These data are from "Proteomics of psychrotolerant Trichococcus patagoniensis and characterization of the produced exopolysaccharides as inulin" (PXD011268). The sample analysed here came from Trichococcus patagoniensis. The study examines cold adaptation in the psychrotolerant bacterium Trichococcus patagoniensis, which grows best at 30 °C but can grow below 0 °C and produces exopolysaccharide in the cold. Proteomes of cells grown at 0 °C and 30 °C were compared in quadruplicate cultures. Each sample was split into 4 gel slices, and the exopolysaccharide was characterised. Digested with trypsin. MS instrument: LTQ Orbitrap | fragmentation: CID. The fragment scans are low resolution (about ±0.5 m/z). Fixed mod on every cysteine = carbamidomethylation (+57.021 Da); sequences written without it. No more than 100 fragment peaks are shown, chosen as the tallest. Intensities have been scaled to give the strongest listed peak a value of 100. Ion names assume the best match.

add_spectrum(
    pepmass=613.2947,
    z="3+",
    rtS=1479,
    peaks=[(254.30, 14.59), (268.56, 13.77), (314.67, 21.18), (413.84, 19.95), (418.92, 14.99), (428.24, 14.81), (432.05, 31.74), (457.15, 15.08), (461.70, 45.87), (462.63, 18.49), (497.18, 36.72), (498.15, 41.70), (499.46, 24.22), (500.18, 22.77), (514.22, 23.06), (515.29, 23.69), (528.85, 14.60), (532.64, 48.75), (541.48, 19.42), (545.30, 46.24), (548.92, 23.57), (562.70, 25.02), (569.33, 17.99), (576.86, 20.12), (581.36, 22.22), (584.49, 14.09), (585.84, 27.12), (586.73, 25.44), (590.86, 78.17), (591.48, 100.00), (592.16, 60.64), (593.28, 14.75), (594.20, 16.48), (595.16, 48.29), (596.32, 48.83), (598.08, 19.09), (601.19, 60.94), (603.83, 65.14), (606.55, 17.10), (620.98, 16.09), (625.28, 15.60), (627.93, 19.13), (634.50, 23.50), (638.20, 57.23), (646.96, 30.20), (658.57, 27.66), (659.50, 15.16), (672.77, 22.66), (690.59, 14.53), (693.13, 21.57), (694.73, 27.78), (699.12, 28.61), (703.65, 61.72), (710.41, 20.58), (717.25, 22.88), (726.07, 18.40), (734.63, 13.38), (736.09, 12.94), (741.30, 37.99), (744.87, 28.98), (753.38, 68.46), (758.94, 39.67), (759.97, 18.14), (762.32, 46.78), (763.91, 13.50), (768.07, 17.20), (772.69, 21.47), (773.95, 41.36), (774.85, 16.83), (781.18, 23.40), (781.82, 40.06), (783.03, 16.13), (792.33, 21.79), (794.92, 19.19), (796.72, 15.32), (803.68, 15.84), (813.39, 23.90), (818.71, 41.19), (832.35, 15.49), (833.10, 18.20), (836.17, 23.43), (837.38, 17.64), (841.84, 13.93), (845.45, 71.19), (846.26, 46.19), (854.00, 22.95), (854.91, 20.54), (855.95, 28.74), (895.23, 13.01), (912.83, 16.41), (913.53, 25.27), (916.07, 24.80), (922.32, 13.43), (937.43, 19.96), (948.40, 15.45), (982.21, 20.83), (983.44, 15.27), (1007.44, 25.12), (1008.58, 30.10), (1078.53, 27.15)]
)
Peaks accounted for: 432.05 -> y4; 545.30 -> y5 +I; 595.16 -> y11²⁺; 762.32 -> y14²⁺ +YNG; 818.71 -> y15²⁺ +I; 592.16 -> b5; 590.86 -> b11²⁺; 703.65 -> b13²⁺ +II; 832.35 -> b16²⁺ +EAG; 638.20 -> b12-H2O²⁺; 593.28 -> b5 13C
Possible sequences:
* NSIYNGDSNQSIIEAGR, confident, 98%
Modifications: none; Precursor mass error: +1.1 ppm; Intensity explained: 18%; Bond coverage: 8 of 16; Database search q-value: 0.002; Protein: GMP reductase (guaC, A0A2T5IK28)